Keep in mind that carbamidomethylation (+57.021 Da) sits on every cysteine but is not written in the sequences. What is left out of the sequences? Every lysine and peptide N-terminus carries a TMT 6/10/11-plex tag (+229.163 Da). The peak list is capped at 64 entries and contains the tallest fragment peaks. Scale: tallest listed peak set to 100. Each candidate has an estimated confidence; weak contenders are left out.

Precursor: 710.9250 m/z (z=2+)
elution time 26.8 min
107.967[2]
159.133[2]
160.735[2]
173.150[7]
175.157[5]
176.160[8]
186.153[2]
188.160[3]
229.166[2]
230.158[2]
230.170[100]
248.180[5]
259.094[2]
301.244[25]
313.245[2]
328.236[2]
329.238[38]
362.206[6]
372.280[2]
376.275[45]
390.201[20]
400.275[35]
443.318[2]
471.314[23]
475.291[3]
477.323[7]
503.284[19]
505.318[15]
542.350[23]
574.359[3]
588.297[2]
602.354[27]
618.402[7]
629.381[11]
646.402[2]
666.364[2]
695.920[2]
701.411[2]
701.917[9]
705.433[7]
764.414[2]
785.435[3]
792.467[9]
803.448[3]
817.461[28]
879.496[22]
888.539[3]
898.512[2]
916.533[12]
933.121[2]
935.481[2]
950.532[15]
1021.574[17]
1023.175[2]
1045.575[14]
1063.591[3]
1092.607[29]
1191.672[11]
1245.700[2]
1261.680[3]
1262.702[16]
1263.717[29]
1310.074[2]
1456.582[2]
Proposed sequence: VAAASSSLEK [99%]
Modifications: only the fixed ones
Elemental formula: C56[13C]8H111N13[15N]2O20
Monoisotopic mass: 1419.8339 Da
Cleavages seen: 9 of 9
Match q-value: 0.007
Measured neutral mass: 1419.835 Da
Matched peaks: cleaved tag (230.170), a1+ (301.244), b1+ (329.238), a2+ (372.280), y1+ (376.275), b2+ (400.275), a3+ (443.318), b3+ (471.314), y2+ (505.318), b4+ (542.350), y3+ (618.402), b5+ (629.381), precursor-H2O++ (701.917), y4+ (705.433), b7-H2O+ (785.435), y5+ (792.467), b7+ (803.448), y6+ (879.496), a8+ (888.539), b8-H2O+ (898.512), b8+ (916.533), y7+ (950.532), y8+ (1021.574), b9+ (1045.575), y9+ (1092.607)

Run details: This sample is of Eriocheir sinensis origin. The enzyme used for digestion was trypsin. Spectra were acquired by HCD fragmentation; the instrument was Q Exactive HF.